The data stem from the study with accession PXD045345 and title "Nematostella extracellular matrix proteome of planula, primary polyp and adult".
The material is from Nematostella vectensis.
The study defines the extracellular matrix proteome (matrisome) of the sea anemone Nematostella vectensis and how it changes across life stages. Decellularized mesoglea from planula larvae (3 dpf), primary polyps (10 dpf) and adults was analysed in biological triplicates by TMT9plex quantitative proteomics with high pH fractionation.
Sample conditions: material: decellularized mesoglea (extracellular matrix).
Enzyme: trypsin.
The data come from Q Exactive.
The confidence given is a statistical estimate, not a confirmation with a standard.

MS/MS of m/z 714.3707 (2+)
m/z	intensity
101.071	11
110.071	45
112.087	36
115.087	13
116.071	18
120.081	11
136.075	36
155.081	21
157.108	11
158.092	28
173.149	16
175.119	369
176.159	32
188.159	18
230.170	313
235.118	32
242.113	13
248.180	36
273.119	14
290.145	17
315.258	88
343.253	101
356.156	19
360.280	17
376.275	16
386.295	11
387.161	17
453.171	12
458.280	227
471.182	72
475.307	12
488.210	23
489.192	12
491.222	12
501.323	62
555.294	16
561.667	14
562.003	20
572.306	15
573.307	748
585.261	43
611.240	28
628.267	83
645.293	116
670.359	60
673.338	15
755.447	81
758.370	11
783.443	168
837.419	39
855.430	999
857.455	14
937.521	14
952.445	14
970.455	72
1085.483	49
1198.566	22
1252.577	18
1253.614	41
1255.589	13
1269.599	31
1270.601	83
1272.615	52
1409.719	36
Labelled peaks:
m/z 175.119: y1+
m/z 290.145: y2+
m/z 491.222: y4+
m/z 645.293: y6+
m/z 758.370: y7+
m/z 855.430: y8+
m/z 970.455: y9+
m/z 1085.483: y10+
m/z 343.253: b1+
m/z 458.280: b2+
m/z 573.307: b3+
m/z 670.359: b4+
m/z 783.443: b5+
m/z 937.521: b7+
m/z 1253.614: b10+
m/z 157.108: y1-H2O+
m/z 158.092: y1-NH3+
m/z 273.119: y2-NH3+
m/z 387.161: y3-NH3+
m/z 628.267: y6-NH3+
m/z 837.419: y8-H2O+
m/z 952.445: y9-H2O+
m/z 555.294: b3-H2O+
m/z 315.258: a1+
m/z 755.447: a5+
m/z 155.081: int PG
m/z 242.113: int PGS
m/z 356.156: int PGSN
m/z 471.182: int PGSND
m/z 112.087: R-NH3 immonium
m/z 230.170: cleaved tag
Peptide: [TMT6plex]-IDDPLPGSNDR, 99%
PTMs: a TMT 6/10/11-plex tag on the N-terminus
Calculated mass: 1426.7255 Da
Precursor mass error: +0.9 ppm
Neutral mass: 1426.727 Da
Order not fixed by the main ion series: P6-G7, S8-N9